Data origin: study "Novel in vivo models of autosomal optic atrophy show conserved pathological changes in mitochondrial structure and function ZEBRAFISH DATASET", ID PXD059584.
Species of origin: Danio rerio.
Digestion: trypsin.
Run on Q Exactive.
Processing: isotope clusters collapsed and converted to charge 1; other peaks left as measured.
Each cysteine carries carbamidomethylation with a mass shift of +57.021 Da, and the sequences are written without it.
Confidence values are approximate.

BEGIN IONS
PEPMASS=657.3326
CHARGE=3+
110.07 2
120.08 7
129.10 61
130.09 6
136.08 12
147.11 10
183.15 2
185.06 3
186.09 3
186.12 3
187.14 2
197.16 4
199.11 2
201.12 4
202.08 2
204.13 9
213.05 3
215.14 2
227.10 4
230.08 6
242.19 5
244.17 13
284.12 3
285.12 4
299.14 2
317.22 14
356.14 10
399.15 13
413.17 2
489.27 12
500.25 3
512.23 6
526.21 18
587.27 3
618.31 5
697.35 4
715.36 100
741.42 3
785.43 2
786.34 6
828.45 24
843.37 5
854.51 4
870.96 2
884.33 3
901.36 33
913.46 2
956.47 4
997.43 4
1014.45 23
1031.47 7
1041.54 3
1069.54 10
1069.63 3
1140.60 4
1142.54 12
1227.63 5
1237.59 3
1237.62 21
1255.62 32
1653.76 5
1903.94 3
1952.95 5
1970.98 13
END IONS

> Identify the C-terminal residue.
K, that is, lysine.

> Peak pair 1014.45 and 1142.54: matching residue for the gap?
Gap 128.09: lysine (K), residue mass 128.09.

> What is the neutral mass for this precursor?
With 1.00728 as the proton mass, (m/z − 1.00728) × 3 = 1968.976 Da.

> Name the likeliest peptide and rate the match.
1) DNGDLRDDLKLPEGDLGK | 0.99

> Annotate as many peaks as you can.
147.11,y(1)
204.13,y(2)
317.22,y(3)
489.27,y(5)
618.31,y(6)
715.36,y(7)
828.45,y(8)
1069.63,y(10)
870.96,y(16)^2+
230.08,b(2)
786.34,b(7)
901.36,b(8)
1014.45,b(9)
1142.54,b(10)
1255.62,b(11)
1653.76,b(15)
129.10,y(1)-H2O
130.09,y(1)-NH3
186.12,y(2)-H2O
697.35,y(7)-H2O
213.05,b(2)-NH3
884.33,b(8)-NH3
1237.62,b(11)-H2O
202.08,a(2)
1227.63,a(11)
199.11,internal PE-CO
227.10,internal PE
242.19,internal LK
284.12,internal PEG
399.15,internal PEGD
500.25,internal DLRD
512.23,internal PEGDL

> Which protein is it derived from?
Eukaryotic translation initiation factor 5A-2 isoform X1 (eif5a2, A0AC58GMW1), residues 105 to 122.

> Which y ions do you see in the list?
y1, y2, y3, y5, y6, y7, y8, y10 and y16.